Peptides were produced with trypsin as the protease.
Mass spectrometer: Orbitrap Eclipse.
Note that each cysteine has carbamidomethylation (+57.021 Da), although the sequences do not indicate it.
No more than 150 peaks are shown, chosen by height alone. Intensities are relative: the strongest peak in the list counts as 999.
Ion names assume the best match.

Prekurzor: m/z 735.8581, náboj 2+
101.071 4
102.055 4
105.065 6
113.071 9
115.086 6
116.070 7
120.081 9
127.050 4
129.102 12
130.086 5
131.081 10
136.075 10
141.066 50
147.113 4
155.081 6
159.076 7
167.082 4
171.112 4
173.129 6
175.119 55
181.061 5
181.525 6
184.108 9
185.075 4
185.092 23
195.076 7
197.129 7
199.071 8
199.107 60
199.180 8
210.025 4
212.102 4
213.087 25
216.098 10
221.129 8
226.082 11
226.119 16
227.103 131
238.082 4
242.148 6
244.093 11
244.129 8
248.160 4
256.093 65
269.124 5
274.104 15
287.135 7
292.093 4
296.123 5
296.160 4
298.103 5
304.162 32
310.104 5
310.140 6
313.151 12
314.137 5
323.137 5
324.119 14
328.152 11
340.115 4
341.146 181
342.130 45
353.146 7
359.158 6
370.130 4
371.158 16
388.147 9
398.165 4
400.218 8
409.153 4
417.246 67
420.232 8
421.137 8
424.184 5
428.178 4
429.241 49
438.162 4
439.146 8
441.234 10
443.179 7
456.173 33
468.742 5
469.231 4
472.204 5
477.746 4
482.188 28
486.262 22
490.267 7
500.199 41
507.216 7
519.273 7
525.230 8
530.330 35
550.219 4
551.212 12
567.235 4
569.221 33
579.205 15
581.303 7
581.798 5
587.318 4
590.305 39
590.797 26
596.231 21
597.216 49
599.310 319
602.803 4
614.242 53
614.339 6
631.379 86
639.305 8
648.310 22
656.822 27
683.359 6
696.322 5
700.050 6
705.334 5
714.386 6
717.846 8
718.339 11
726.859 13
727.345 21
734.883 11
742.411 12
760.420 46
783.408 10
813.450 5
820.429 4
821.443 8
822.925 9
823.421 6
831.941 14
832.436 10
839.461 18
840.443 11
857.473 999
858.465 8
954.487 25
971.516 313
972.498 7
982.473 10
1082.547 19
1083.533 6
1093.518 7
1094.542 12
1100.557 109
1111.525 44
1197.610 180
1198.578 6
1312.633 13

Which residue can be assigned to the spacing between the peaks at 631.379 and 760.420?
The residue mass of glutamate (E) is 129.043, which matches the gap of 129.041.

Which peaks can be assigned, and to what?
  175.119 y1
  304.162 y2
  417.246 y3
  530.330 y4
  631.379 y5
  760.420 y6
  857.473 y7
  429.241 y7^2
  971.516 y8
  486.262 y8^2
  1100.557 y9
  1197.610 y10
  599.310 y10^2
  1312.633 y11
  656.822 y11^2
  159.076 b2
  274.104 b3
  371.158 b4
  500.199 b5
  614.242 b6
  287.135 y2-NH3
  400.218 y3-NH3
  742.411 y6-H2O
  839.461 y7-H2O
  840.443 y7-NH3
  420.232 y7-H2O^2
  954.487 y8-NH3
  477.746 y8-NH3^2
  1082.547 y9-H2O
  1083.533 y9-NH3
  590.305 y10-H2O^2
  590.797 y10-NH3^2
  648.310 y11-NH3^2
  141.066 b2-H2O
  256.093 b3-H2O
  353.146 b4-H2O
  482.188 b5-H2O
  596.231 b6-H2O
  597.216 b6-NH3
  131.081 a2
  472.204 a5
  726.859 p-H2O^2
  727.345 p-NH3^2
  184.108 internal NP-CO
  185.092 internal DP-CO
  199.107 internal PE-CO
  212.102 internal NP
  213.087 internal DP
  216.098 internal EN-CO
  226.082 internal EN-H2O
  227.103 internal PE
  244.093 internal EN
  296.123 internal TDP-H2O
  310.140 internal PET-H2O
  314.137 internal TDP
  323.137 internal PEN-H2O
  324.119 internal DPE-H2O
  328.152 internal PET
  341.146 internal PEN
  342.130 internal DPE
  441.234 internal PETI
  443.179 internal TDPE
  456.173 internal DPEN
  683.359 internal PETIIE
  102.055 imm. E

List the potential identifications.
GTDPENPETIIER
Reliability: confident

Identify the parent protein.
Elongation factor G, chloroplastic (KIW84_042149, A0A9D4XAI7, Pisum sativum), residues 372 to 384.

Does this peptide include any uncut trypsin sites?
No, none.

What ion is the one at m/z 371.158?
m/z 371.158 represents b4, namely the first 4 residues (GTDP), charge 1+.

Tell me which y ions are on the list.
y1, y2, y3, y4, y5, y6, y7, y8, y9, y10 and y11.